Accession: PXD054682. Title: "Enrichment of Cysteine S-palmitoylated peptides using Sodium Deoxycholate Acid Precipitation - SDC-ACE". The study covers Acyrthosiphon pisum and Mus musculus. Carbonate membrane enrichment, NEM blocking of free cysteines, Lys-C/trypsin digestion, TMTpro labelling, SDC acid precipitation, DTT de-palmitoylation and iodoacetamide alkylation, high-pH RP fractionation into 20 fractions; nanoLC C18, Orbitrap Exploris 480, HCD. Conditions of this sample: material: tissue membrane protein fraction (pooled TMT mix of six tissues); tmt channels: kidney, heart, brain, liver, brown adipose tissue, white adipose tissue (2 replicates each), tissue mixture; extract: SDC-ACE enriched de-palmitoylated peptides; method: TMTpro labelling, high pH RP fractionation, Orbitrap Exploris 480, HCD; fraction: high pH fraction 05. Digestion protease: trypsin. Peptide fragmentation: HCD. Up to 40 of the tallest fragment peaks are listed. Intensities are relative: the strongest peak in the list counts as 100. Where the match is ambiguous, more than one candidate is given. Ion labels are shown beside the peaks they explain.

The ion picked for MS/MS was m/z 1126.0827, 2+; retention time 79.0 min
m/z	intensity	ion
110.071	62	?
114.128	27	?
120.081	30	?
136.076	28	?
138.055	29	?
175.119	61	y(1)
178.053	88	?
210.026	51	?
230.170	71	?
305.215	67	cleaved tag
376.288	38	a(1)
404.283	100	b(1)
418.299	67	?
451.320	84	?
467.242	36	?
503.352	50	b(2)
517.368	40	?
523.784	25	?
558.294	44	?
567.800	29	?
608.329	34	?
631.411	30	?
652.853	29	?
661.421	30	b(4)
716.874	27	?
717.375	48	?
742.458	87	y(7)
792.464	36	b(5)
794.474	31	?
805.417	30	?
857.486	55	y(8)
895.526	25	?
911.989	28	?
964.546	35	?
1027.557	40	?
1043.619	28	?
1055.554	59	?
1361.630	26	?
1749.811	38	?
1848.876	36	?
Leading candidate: [TMTpro]-VVSAMVNC[Carbamidomethyl]NDDQGVLLGR (90%)
Mods: a TMTpro tag on the N-terminus and carbamidomethylation on C8
Formula: C87[13C]7H160N26[15N]2O31S2
Monoisotopic mass: 2250.1421 Da
Precursor error: +3.9 ppm
Cleavages seen: 7 of 17
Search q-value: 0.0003
Order not fixed by the main ion series: S3-A4, V6-D10, Q12-G17